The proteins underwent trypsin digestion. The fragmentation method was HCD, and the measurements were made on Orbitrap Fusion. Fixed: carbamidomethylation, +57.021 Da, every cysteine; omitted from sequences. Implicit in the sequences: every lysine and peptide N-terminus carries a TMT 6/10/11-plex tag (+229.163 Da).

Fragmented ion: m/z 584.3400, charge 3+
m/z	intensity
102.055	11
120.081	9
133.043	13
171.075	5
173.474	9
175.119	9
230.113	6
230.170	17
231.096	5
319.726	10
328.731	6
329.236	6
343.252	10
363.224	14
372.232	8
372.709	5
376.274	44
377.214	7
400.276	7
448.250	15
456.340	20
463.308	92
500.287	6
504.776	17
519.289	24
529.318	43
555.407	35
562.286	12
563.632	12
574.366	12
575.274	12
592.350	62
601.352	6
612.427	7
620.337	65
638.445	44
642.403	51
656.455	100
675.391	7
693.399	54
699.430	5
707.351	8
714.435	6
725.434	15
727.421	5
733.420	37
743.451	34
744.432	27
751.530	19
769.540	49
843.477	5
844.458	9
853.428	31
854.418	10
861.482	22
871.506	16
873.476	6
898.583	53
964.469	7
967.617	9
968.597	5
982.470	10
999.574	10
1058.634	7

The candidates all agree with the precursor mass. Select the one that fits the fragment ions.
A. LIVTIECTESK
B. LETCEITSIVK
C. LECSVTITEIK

(A)

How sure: secure
Assignments:
imm E 102.055
imm C(cam) 133.043
whole tag 230.170
TE internal 231.096
b1 343.252
y1 376.274
b2 456.340
y2 463.308
b3 555.407
y3 592.350
b4-H2O 638.445
b4 656.455
y4-H2O 675.391
y4 693.399
b5-H2O 751.530
b5 769.540
y5 853.428
b6 898.583
y6-H2O 964.469
y6 982.470